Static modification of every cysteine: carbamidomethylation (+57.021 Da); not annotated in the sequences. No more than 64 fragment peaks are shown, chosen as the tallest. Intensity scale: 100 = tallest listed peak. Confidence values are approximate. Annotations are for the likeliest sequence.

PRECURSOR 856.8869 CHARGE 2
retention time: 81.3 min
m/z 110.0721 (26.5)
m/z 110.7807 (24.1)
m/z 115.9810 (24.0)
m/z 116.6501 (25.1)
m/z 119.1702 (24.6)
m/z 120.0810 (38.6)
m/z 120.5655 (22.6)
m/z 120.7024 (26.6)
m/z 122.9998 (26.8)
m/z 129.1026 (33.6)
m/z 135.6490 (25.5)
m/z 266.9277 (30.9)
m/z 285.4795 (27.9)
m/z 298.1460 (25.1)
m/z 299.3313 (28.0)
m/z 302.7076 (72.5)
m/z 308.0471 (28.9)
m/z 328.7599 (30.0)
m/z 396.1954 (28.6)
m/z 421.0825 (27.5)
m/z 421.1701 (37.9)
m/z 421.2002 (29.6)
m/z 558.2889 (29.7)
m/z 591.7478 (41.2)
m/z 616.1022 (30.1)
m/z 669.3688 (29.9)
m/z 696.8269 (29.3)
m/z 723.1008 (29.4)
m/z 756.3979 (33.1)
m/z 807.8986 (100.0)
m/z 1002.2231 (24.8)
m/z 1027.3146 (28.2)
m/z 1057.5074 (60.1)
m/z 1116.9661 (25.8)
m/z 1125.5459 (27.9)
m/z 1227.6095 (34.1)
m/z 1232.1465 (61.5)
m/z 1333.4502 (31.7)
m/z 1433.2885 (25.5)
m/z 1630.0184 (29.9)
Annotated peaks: y1-H2O = 129.1026 | y6-H3PO4 = 558.2889 | b6 = 669.3688 | b7 = 756.3979 | precursor-H3PO4 2+ = 807.8986 | b9 = 1057.5074 | b11 = 1227.6095
Assignment: NRPTSISWDGLDS[Phospho]GK (fairly high, 90%)
PTMs: phosphorylation on S13
Formula: C69H110N21O28P
Calculated monoisotopic mass: 1711.7567 Da
Share of listed intensity explained: 24%
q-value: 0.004

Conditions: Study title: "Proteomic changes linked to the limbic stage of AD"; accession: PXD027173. The sample was sourced from Homo sapiens. The proteins had been digested by trypsin. These are HCD spectra acquired on Q Exactive HF.